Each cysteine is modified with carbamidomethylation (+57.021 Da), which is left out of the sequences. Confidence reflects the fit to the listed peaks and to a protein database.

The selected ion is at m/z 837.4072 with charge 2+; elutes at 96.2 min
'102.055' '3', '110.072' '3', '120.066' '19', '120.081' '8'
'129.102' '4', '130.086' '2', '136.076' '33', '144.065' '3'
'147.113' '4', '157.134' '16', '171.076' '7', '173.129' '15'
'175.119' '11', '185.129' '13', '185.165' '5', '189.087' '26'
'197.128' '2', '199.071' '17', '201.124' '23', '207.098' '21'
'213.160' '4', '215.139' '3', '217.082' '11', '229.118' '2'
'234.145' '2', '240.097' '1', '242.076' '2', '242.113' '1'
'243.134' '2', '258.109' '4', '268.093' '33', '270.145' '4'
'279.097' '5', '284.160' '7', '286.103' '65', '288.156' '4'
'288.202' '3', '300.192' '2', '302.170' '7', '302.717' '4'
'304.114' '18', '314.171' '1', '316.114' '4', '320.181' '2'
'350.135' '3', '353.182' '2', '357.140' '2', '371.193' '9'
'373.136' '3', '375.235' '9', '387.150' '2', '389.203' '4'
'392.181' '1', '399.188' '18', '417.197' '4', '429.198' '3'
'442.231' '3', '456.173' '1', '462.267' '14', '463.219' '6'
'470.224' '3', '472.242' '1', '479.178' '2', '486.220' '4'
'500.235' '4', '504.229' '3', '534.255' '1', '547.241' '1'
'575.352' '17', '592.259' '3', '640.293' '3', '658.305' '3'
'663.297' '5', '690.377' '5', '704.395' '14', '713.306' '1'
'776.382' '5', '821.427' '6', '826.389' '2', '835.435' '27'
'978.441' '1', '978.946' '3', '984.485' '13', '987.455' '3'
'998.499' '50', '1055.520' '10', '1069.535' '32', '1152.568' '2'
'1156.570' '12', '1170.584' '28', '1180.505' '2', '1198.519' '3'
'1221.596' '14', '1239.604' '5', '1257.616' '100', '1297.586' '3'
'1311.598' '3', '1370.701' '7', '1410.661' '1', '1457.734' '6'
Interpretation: (+42.01)-RSMSTAYMELSSLR
Confidence: 0.99
PTMs: acetylation on the N-terminus; Elemental formula: C69H116N20O24S2; Calculated mass: 1672.7913 Da; Intensity explained: 48%; Bond coverage: 11 of 13; Protein: Immunoglobulin heavy variable 1-45 (IGHV1-45, A0A0A0MS14); Residues: 93-106; Measured neutral mass: 1672.800 Da; Stretches of unproven order: R1-M3
Peak annotations: E immonium 102.055 | Y immonium 136.076 | internal ST-H2O 171.076 | internal LS-CO 173.129 | y1+ 175.119 | internal ST 189.087 | internal LS 201.124 | internal EL-CO 215.139 | internal EL 243.134 | internal LSS-H2O 270.145 | internal LSS 288.156 | y2+ 288.202 | y3+ 375.235 | internal ELSS 417.197 | y4+ 462.267 | b4+ 504.229 | y5+ 575.352 | y6+ 704.395 | y7+ 835.435 | y8+ 998.499 | y9+ 1069.535 | y10-H2O+ 1152.568 | y10+ 1170.584 | y11-H2O+ 1239.604 | y11+ 1257.616

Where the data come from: The specimen is from Homo sapiens. Recorded for this sample: material: saliva; clinical group: healthy; fraction: 1. Fragmentation by HCD.